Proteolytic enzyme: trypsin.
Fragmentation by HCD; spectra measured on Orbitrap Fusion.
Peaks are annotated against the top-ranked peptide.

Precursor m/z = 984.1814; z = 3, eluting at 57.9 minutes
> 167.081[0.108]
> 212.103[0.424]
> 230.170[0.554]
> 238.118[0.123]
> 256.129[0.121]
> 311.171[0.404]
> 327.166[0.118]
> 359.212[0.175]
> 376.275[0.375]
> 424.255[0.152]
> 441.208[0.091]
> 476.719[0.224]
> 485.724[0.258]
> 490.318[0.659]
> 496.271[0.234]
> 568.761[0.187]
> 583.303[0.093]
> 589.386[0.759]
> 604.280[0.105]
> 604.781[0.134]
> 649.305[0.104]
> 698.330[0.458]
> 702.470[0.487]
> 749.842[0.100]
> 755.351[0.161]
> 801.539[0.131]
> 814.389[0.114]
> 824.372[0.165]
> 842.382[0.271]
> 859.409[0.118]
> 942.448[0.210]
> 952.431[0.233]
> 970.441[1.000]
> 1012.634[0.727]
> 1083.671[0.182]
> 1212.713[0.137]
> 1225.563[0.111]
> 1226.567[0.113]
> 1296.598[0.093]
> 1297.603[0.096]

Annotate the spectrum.
- y1, 376.275
- y2, 490.318
- y3, 589.386
- y4, 702.470
- y5, 801.539
- y7, 1012.634
- y8, 1083.671
- y9, 1212.713
- b1, 359.212
- b2, 496.271
- b3, 583.303
- b4, 698.330
- b5, 755.351
- b6, 842.382
- b7, 970.441
- b7²⁺, 485.724
- b10, 1225.563
- b11, 1296.598
- b6-H2O, 824.372
- b7-H2O, 952.431
- b7-H2O²⁺, 476.719
- b9-H2O²⁺, 568.761
- b10-H2O²⁺, 604.280
- a6, 814.389
- a7, 942.448
- internal-PN, 212.103
- internal-PSA-H2O, 238.118
- internal-PSA, 256.129
- internal-PNV, 311.171
- internal-PSAA, 327.166
- internal-PNVI, 424.255
- internal-PSAAN, 441.208
- tag ion, 230.170
- b10-H2O²⁺+i, 604.781
- b10+i, 1226.567
- b11+i, 1297.603

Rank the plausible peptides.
{"[TMT6plex]-EHSDGSQPSAANSQLEAPNVIVNK[TMT6plex]": 0.99}

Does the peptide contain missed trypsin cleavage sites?
None.